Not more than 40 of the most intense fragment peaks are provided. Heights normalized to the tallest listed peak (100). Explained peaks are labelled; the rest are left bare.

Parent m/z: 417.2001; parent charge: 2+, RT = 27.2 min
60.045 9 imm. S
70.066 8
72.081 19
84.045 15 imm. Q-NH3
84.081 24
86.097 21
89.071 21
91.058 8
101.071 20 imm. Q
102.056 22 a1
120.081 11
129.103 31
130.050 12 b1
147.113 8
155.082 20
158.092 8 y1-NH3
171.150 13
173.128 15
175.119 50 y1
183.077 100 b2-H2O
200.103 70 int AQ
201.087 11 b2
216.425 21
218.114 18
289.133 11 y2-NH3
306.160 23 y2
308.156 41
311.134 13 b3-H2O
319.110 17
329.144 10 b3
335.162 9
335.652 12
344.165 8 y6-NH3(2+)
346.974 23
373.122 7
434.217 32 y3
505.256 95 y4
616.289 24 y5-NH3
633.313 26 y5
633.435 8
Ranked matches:
- (+42.01)-SAQAQMR: 99%
PTMs: acetylation on the N-terminus
Chemical formula: C32H56N12O12S
Precursor mass error: -0.6 ppm
Matched intensity: 61%
Backbone bonds with an ion: 6 of 6
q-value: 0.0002
Precursor neutral mass: 832.386 Da
Residues whose order the peaks leave open: none

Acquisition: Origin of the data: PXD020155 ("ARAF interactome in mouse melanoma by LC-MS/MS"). The sample comes from Mus musculus. Sample conditions: strain: NRAS-mutated mouse melanoma cells; material: cultured melanoma cells; medium: HAM F-12 with 10% fetal bovine serum; extract: anti-ARAF immunoprecipitation, on-bead tryptic digest. Protease: trypsin. MS2 spectra: HCD, acquired on Q Exactive HF-X.